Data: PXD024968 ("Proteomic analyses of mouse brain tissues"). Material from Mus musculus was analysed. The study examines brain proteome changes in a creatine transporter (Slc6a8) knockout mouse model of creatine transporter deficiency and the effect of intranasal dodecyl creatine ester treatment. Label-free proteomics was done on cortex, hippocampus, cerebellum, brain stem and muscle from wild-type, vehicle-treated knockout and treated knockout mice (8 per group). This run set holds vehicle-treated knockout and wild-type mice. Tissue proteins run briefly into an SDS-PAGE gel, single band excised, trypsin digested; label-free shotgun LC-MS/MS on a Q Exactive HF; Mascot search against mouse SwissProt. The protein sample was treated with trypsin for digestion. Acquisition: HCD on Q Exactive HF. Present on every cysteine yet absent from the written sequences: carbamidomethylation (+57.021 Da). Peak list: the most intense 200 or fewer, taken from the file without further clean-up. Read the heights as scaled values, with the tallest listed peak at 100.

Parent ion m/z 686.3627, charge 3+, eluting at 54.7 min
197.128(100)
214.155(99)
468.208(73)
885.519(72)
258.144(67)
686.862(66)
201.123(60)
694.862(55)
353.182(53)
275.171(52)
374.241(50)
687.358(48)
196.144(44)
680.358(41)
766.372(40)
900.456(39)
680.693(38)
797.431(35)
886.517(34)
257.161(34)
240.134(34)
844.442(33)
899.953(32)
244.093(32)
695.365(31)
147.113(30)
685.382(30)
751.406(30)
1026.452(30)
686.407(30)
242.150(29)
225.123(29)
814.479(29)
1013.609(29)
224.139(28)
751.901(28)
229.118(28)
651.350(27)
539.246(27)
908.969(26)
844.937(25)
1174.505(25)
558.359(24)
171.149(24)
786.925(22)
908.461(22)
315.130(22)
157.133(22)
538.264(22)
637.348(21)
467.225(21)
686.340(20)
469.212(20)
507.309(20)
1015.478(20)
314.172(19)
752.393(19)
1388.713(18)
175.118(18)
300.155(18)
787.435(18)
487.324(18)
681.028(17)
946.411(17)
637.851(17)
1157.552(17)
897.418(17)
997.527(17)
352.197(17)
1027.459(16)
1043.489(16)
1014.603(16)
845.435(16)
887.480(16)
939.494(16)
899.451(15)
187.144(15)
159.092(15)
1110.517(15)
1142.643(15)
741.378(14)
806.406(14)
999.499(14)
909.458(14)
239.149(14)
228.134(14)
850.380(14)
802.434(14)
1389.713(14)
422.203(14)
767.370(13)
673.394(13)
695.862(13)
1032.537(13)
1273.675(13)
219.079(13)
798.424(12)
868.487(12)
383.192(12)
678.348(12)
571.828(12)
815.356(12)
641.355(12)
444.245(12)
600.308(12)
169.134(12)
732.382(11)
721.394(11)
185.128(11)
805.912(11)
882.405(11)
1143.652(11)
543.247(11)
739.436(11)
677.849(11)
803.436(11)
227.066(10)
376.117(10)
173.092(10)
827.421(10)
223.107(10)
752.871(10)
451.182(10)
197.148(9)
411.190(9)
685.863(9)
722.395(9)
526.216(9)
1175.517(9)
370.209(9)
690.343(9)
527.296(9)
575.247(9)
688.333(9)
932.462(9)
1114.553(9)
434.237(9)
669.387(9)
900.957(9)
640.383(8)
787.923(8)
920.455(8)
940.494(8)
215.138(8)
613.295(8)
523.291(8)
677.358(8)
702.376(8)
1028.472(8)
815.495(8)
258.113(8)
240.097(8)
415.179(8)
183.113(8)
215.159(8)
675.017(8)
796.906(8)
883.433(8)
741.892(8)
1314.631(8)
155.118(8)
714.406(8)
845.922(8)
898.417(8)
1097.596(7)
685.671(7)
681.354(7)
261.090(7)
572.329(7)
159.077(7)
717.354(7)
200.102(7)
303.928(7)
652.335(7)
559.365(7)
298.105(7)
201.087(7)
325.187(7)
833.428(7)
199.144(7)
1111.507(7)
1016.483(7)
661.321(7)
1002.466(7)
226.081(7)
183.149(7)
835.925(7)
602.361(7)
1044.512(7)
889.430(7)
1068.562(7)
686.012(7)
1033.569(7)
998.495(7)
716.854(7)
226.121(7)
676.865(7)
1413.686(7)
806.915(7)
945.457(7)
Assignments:
147.113: y1
275.171: y2
374.241: y3
487.324: y4
558.359: y5
814.479: y7
885.519: y8
1013.609: y9
507.309: y9 2+
1142.643: y10
571.828: y10 2+
1273.675: y11
637.348: y11 2+
1388.713: y12
694.862: y12 2+
751.406: y13 2+
786.925: y14 2+
844.442: y15 2+
908.461: y16 2+
242.150: b2
370.209: b3
257.161: y2-H2O
258.144: y2-NH3
669.387: y6-NH3
868.487: y8-NH3
835.925: y15-NH3 2+
899.451: y16-H2O 2+
899.953: y16-NH3 2+
224.139: b2-H2O
225.123: b2-NH3
352.197: b3-H2O
353.182: b3-NH3
467.225: b4-H2O
468.208: b4-NH3
538.264: b5-H2O
539.246: b5-NH3
651.350: b6-H2O
652.335: b6-NH3
766.372: b7-H2O
897.418: b8-H2O
1026.452: b9-H2O
613.295: b11-H2O 2+
833.428: b15-H2O 2+
883.433: b16-NH3 2+
214.155: a2
680.358: precursor-H2O 3+
157.133: int(AI-CO)
185.128: int(AI)
200.102: int(AQ)
201.123: int(ID-CO)
228.134: int(VQ)
229.118: int(ID)
244.093: int(QD)
261.090: int(ME)
300.155: int(DAI)
315.130: int(QDA)
376.117: int(DME)
415.179: int(DAID)
215.159: a2 M+1
469.212: b4-NH3 M+1
559.365: y5 M+1
572.329: y10 2+ M+1
637.851: y11 2+ M+1
680.693: precursor-H2O 3+ M+1
681.028: precursor-H2O 3+ M+2
695.365: y12 2+ M+1
695.862: y12 2+ M+2
751.901: y13 2+ M+1
767.370: b7-H2O M+1
844.937: y15 2+ M+1
845.435: y15 2+ M+2
886.517: y8 M+1
898.417: b8-H2O M+1
900.456: y16-NH3 2+ M+1
900.957: y16-NH3 2+ M+2
908.969: y16 2+ M+1
1027.459: b9-H2O M+1
1143.652: y10 M+1
1389.713: y12 M+1
Possible peptides:
- QIQDAIDMEKAQQALVQK (99%)
Mods: none; Chemical formula: C87H149N25O30S; Monoisotopic mass: 2056.0623 Da; Mass error: +1.9 ppm; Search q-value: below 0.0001; Order not fixed by the main ion series: Q1-I2